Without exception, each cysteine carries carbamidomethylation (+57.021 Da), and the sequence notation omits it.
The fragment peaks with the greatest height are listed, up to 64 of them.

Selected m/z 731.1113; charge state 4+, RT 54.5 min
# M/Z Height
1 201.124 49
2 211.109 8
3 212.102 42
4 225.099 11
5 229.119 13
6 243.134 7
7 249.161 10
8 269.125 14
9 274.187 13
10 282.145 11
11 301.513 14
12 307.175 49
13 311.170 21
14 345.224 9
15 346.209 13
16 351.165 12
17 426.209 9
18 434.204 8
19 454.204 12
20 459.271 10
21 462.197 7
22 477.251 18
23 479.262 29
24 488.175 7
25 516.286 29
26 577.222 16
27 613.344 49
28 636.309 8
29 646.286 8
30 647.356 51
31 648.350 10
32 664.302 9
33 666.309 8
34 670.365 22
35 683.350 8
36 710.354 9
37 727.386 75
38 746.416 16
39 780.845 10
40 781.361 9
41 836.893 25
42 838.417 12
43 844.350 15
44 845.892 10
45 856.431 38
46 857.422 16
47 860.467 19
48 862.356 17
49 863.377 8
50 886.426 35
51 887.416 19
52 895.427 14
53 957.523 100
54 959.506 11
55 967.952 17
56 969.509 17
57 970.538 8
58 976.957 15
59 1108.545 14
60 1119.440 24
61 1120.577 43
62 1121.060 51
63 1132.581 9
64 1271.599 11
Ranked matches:
- EVASASHPDEDRPWLVYLEGGPGNAVR (firm, 99%)
Modifications: none; Bond coverage: 13 of 26; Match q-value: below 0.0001; Measured neutral mass: 2920.416 Da
Peak annotations: 201.124 (a2), 211.109 (b2-H2O), 212.102 (int GGP), 225.099 (int SH), 229.119 (b2), 243.134 (int LE), 269.125 (int PGN), 274.187 (y2), 282.145 (b3-H2O), 307.175 (y6²⁺), 345.224 (y3), 459.271 (y4), 516.286 (y5), 613.344 (y6), 664.302 (b7-H2O), 670.365 (y7), 710.354 (y8-NH3), 727.386 (y8), 780.845 (b14-NH3²⁺), 836.893 (b15-H2O²⁺), 838.417 (y9-H2O), 845.892 (b15²⁺), 856.431 (y9), 886.426 (b16-H2O²⁺), 895.427 (b16²⁺), 967.952 (b17-H2O²⁺), 969.509 (y10), 976.957 (b17²⁺), 1120.577 (y20²⁺), 1132.581 (y11)

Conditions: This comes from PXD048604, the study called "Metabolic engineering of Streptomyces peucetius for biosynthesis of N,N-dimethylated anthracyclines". The sample analysed here came from Streptomyces peucetius subsp. caesius. The proteins underwent trypsin digestion. The fragmentation method was HCD, and the measurements were made on Q Exactive HF.